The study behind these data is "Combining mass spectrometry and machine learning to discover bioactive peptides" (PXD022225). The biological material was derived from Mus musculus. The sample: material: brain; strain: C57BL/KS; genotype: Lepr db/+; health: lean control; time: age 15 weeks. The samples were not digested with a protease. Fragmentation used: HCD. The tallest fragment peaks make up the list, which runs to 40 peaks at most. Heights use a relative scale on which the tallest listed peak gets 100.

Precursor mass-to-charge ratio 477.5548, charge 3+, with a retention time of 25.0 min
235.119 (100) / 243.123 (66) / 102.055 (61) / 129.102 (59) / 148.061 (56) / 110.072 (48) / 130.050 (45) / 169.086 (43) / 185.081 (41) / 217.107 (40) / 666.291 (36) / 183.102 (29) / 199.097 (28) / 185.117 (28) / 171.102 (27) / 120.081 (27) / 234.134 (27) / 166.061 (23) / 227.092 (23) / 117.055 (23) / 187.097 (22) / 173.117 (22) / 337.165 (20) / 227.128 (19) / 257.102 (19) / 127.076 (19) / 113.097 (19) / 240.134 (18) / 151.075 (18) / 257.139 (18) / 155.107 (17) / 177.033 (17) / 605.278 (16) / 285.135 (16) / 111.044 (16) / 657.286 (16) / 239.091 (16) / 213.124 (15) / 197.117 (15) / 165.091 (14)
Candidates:
#1 VPHFSEEEKEAE | 90%
Modifications: none
Monoisotopic mass: 1429.6361 Da
Error: +4.5 ppm
Share of listed intensity explained: 26%
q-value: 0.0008
From protein: Neuroendocrine protein 7B2 (Scg5, P12961)
Protein positions: 201-212
Measured neutral mass: 1429.643 Da
Order not shown by the fragments: P2-E7, E8-A11
Matched peaks: y1 (148.061) | y5 (605.278) | y11^2+ (666.291) | y1-H2O (130.050) | y11-H2O^2+ (657.286) | Imm-E (102.055) | Imm-H (110.072) | Imm-F (120.081)